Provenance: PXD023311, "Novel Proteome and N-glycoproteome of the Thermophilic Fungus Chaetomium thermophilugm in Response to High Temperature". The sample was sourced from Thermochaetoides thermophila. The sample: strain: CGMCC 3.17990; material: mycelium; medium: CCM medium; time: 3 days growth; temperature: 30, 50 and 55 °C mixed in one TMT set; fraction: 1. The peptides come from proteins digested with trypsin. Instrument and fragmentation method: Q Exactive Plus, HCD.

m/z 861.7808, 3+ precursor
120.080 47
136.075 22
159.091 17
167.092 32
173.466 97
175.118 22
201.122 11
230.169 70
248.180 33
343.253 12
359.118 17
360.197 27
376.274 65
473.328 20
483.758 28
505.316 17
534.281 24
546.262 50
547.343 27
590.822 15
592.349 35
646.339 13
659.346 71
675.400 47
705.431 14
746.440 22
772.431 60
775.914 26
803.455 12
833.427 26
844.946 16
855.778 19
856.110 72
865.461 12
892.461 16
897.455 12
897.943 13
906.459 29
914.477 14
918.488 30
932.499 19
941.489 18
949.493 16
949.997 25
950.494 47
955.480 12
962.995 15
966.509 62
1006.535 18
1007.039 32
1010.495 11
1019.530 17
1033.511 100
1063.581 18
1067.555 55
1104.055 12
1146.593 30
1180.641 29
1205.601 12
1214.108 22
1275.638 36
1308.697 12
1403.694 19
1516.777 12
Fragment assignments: 175.118 (y1), 360.197 (y4), 546.262 (y6), 659.346 (y7), 772.431 (y8), 966.509 (y9), 483.758 (y9++), 1067.555 (y10), 534.281 (y10++), 1180.641 (y11), 590.822 (y11++), 1308.697 (y12), 775.914 (y14++), 833.427 (y15++), 1104.055 (y21++), 547.343 (b3), 675.400 (b4), 746.440 (b5), 803.455 (b6), 918.488 (b7), 1033.511 (b8), 1146.593 (b9), 1275.638 (b10), 1403.694 (b11), 1516.777 (b12), 906.459 (b14++), 962.995 (b15++), 1019.530 (b16++), 646.339 (y12-NH3++), 1010.495 (y19-NH3++), 897.455 (b14-H2O++), 897.943 (b14-NH3++), 855.778 (precursor-H2O+++), 856.110 (precursor-NH3+++), 359.118 (internal-AGDD), 120.080 (Imm-F), 230.169 (cleaved tag)
ID: (tmt)-FGLQAGDDLEQLTH(cam)LLGEGAGR [high]
Modifications: a TMT 6/10/11-plex tag on the N-terminus and carbamidomethylation on H14 | Precursor error: -3.3 ppm | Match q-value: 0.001 | Protein: ARF GTPase activator-like protein (CTHT_0038820, G0S3T9) | Species: Chaetomium thermophilum